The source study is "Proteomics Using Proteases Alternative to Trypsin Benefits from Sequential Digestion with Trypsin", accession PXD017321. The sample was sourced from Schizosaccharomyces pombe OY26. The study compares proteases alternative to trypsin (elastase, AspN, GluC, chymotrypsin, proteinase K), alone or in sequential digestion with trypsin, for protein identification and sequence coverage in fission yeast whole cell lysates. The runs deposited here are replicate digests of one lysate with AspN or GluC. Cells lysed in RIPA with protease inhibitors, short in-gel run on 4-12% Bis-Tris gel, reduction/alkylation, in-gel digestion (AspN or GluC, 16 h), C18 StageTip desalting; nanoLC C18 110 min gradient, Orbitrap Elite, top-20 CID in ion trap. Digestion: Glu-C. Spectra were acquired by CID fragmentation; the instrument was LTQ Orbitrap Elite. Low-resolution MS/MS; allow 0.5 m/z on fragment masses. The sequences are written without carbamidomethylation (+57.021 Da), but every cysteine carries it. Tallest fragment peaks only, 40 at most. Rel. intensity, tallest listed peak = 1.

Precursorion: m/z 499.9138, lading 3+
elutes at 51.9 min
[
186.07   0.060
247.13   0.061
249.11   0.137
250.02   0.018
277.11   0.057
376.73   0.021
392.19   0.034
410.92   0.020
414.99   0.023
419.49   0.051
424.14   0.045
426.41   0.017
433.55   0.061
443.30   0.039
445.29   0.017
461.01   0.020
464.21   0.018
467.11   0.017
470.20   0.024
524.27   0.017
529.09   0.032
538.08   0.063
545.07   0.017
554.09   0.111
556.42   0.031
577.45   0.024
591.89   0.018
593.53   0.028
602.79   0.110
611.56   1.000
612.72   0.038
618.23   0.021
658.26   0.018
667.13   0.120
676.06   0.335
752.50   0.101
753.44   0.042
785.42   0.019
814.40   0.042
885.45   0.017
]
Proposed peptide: FEDICQKTKTVE, strong, 90%
Modifications: only the fixed ones
Backbone bonds with an ion: 4 of 11
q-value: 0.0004
Organism: Schizosaccharomyces pombe
Annotation: 247.13 = y2; 249.11 = a2; 277.11 = b2; 392.19 = b3; 554.09 = y9++; 577.45 = y5; 602.79 = y10-NH3++ or y10-H2O++; 611.56 = y10++; 667.13 = b11-H2O++ or y11-H2O++; 676.06 = y11++ or b11++